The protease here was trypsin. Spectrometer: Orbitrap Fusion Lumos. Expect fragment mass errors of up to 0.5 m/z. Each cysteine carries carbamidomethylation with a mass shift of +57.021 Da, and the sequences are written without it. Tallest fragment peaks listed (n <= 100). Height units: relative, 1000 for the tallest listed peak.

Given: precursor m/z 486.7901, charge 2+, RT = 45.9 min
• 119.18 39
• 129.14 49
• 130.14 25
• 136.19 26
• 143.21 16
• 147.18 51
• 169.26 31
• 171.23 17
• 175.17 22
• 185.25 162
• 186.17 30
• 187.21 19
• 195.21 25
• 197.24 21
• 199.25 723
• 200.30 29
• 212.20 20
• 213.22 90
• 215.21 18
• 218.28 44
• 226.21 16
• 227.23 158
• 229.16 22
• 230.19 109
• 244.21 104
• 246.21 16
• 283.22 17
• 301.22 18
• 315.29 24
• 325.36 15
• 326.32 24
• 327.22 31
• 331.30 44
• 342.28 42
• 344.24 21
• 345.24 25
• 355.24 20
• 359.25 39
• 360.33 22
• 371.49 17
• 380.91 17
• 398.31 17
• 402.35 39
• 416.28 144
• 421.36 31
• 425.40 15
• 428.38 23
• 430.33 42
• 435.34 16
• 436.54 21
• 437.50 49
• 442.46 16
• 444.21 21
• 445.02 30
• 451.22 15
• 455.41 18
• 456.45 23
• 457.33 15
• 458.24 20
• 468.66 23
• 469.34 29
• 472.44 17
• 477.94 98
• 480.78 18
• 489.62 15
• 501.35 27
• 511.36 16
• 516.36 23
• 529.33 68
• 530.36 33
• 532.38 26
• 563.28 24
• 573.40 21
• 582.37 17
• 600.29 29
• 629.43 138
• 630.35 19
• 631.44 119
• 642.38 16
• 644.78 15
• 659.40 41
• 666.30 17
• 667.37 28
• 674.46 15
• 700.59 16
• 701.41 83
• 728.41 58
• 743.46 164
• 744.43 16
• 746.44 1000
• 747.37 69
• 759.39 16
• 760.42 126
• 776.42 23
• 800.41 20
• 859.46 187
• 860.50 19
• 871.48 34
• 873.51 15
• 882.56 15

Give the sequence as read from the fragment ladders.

For the precursor at m/z 486.7901 in charge state 2+, the neutral mass is 971.566 Da.

With water plus a proton (19.018) as the starting point, the y ladder from the C-terminus reads:
y1 147.18: +128.16 = K/Q
y2 218.28: +71.10 = A
y3 331.30: +113.02 = L/I
y4 402.35: +71.05 = A
y6 631.44: +229.09 = maybe D + N, or K/Q + T; order not shown
y7 746.44: +115.00 = D
y8 859.46: +113.02 = L/I
How far from the last y ion to MH+? 113.11 = L/I

b fragments, read from the N-terminus, starting with one proton (1.007):
b2 227.23: +226.22 = maybe E + P, or L/I + L/I; order not shown
b3 342.28: +115.05 = D

Together the steps give LLD(229.09 Da)ALA(K/Q), with each open stretch written as its mass. L is written for L/I.

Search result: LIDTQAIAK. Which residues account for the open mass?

- TQ: calculated 229.106, observed 229.09
Calculated mass 971.565 Da; observed 971.566 Da.

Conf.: very strong
Marked peaks: 147.18: y1, 218.28: y2, 331.30: y3, 402.35: y4, 631.44: y6, 746.44: y7, 859.46: y8, 227.23: b2, 342.28: b3, 129.14: y1-H2O, 728.41: y7-H2O, 199.25: a2, 477.94: prec-H2O 2+, 747.37: y7 13C, 860.50: y8 13C